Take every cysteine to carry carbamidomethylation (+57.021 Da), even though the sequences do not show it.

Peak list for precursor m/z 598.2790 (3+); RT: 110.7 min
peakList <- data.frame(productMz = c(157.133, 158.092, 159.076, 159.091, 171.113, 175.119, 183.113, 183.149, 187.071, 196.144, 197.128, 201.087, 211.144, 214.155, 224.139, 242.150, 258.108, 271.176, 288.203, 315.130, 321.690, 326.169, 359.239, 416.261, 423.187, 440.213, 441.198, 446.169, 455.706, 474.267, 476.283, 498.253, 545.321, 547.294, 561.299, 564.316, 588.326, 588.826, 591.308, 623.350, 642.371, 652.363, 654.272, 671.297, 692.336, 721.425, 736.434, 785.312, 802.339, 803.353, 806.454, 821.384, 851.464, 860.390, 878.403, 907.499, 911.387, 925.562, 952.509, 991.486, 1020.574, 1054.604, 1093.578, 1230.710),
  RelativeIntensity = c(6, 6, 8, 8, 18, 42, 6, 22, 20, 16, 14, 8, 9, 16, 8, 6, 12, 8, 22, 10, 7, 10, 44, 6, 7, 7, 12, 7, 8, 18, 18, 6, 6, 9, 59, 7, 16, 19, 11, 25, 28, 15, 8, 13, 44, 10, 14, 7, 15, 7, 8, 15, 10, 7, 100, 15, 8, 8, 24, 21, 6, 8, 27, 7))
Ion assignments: 878.403 y8, 561.299 y5, 359.239 y3, 692.336 y6, 175.119 y1, 288.203 y2, 991.486 y9, 187.071 int GE, 171.113 b2, 474.267 y4, 821.384 y7, 802.339 b8, 671.297 b7, 258.108 int GEA, 315.130 int AEN, 201.087 int EA, 654.272 b7-17, 159.076 int GE-28, 271.176 y2-17, 803.353 y15-17(2+), 860.390 y8-18, 785.312 b8-17, 446.169 int AENM, 158.092 y1-17
Candidate sequences:
1) AVGEAENMLGEMSDAIR (firm)
Modifications: none
Formula: C72H121N21O28S2
Calculated mass: 1791.8131 Da
Backbone bonds with an ion: 11 of 16
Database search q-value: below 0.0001
Protein match: 5-bromo-4-chloroindolyl phosphate hydrolysis protein (SPO2985, Q5LP65)
Residues: 169-185

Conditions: The study's record names Alteromonas macleodii and Ruegeria pomeroyi DSS-3. The sample: strain: DSS-3; material: cells; medium: glucose + acetate. The protease here was trypsin. The instrument in this experiment was Orbitrap Fusion.